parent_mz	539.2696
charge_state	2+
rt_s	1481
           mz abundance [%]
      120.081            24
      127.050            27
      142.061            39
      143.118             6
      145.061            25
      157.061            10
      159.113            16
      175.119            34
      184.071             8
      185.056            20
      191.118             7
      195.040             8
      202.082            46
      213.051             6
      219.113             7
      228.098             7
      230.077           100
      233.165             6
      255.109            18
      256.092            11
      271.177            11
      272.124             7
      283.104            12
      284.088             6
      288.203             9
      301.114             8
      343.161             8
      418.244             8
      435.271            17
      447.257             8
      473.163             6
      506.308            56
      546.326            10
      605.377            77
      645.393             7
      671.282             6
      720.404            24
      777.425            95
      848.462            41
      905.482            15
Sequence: [+57.0215]-DGAGDVAFIR 85%; or D[+57.0215]GAGDVAFIR 5%
Modifications: carbamidomethylation on the N-terminus; Calculated mass: 1076.5251 Da; Error: -0.4 ppm; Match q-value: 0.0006; Taxon: Homo sapiens
Labelled peaks (first sequence):
b2	230.077
y7	777.425
y5	605.377
y4	506.308
a2	202.082
y8	848.462
y1	175.119
a1	145.061
Imm-F	120.081
y6	720.404
y3	435.271
y9	905.482
b3-H2O	283.104
y2-NH3	271.177
y2	288.203
int. AGDV	343.161
b3	301.114
y3-NH3	418.244
int. GDV	272.124
int. AF	219.113
int. AF-CO	191.118
b5	473.163

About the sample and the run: Organism of origin: Homo sapiens. Conditions of this sample: material: sputum. Proteolysis: trypsin. Measured on Q Exactive HF.